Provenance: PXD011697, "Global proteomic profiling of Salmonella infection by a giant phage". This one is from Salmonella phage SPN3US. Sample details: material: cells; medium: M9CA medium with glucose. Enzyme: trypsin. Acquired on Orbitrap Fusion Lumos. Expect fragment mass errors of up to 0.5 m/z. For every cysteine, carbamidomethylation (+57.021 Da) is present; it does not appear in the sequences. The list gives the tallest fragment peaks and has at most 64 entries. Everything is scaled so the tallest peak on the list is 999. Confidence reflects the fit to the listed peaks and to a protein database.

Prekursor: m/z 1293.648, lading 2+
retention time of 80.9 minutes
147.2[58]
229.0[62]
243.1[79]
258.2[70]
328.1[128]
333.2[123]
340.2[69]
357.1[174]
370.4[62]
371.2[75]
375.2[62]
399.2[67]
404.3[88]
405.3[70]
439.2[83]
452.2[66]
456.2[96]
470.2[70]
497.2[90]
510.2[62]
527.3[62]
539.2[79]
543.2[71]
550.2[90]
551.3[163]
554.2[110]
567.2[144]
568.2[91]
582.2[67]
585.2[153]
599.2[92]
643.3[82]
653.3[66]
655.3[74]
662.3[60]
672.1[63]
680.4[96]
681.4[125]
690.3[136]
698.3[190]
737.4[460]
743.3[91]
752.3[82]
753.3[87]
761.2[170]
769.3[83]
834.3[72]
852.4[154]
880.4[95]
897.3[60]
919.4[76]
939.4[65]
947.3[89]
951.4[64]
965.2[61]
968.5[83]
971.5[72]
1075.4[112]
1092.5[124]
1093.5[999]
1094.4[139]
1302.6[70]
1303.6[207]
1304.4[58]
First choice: IEQNNVAQATTIPIPGSN[Deamidated]GEFAWK - almost certain, 99%
Modifications: deamidation on N18; Calculated monoisotopic mass: 2585.2762 Da; Cleavages seen: 16 of 23; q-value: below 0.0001
Annotation:
147.2,y1
243.1,b2
333.2,y2
371.2,b3
404.3,y3
551.3,y4
582.2,b5-NH3
599.2,b5
643.3,y12-H2O(2+)
662.3,y5-H2O
680.4,y5 or b6-H2O
681.4,b6-NH3
698.3,b6
737.4,y6
752.3,b7-NH3
769.3,b7
834.3,y7-H2O
852.4,y7
880.4,b8-NH3
897.3,b8
939.4,y8
951.4,b9-NH3
968.5,b9
1075.4,y10-H2O
1093.5,y10
1094.4,y10 iso1
1303.6,y12